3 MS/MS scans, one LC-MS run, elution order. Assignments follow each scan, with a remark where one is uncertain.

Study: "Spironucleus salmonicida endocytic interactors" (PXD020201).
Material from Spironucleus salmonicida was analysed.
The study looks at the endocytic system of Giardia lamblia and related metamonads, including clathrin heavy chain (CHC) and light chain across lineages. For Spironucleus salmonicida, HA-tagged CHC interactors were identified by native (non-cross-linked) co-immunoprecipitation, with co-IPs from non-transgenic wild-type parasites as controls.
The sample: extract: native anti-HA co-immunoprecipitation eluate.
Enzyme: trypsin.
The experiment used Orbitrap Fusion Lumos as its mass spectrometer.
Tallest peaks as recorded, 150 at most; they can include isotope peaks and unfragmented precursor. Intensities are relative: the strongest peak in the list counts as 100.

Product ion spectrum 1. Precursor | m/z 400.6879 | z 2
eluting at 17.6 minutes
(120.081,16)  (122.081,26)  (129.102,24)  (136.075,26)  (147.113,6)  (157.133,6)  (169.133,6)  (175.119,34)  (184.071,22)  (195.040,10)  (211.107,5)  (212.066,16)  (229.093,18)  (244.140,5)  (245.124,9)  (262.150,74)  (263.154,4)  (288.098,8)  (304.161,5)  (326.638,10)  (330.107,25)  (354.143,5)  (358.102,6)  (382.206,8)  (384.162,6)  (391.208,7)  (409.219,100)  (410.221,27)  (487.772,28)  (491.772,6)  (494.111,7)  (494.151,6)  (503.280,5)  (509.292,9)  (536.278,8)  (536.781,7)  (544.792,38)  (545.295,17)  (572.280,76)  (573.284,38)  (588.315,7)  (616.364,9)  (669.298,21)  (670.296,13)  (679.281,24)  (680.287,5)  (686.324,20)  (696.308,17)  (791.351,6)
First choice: unidentified
Observed mass: 799.361 Da

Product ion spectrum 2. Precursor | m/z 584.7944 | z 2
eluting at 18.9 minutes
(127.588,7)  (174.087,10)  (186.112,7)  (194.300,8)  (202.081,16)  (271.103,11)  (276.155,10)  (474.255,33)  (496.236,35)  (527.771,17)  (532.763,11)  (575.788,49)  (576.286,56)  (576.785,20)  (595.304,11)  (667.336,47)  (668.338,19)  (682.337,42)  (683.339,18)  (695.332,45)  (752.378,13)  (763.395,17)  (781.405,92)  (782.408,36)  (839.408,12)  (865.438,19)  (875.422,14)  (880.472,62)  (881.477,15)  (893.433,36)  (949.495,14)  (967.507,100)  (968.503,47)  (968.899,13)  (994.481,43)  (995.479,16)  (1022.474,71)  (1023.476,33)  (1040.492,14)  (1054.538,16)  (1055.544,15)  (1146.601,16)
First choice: SNSVSYMPRK, low / NSSVSYMPRK, very low
These differ by one swap of neighbours.
Observed mass: 1167.574 Da
Peak assignments for the first candidate:
174.087  a(2)+
202.081  b(2)+
271.103  b(3)-H2O+
532.763  y(9)-NH3++
575.788  p-H2O++
576.286  p-NH3++
576.785  p-NH3++ M+1
763.395  y(6)-H2O+
781.405  y(6)+
782.408  y(6)+ M+1
880.472  y(7)+
881.477  y(7)+ M+1
949.495  y(8)-H2O+
967.507  y(8)+
968.503  y(8)+ M+1
994.481  a(9)+
995.479  a(9)+ M+1
1022.474  b(9)+
1023.476  b(9)+ M+1

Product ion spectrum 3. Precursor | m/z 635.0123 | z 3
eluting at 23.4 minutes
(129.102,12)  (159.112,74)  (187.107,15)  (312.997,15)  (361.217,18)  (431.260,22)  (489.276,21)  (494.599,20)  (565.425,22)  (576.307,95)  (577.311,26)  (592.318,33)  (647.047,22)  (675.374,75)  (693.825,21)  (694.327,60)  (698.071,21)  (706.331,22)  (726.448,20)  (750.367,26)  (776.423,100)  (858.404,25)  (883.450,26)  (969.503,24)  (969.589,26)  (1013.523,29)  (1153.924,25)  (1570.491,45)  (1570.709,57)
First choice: GLKTQVVGDDLTVSQVSR at M+1, high
Intensity explained: 39%
Bonds covered: 7 of 17
Observed mass: 1902.015 Da (M+1 peak)
Peak assignments:
361.217  y(3)+
489.276  y(4)+
576.307  y(5)+
577.311  y(5)+ M+1
675.374  y(6)+
726.448  b(7)+
776.423  y(7)+
1013.523  b(10)+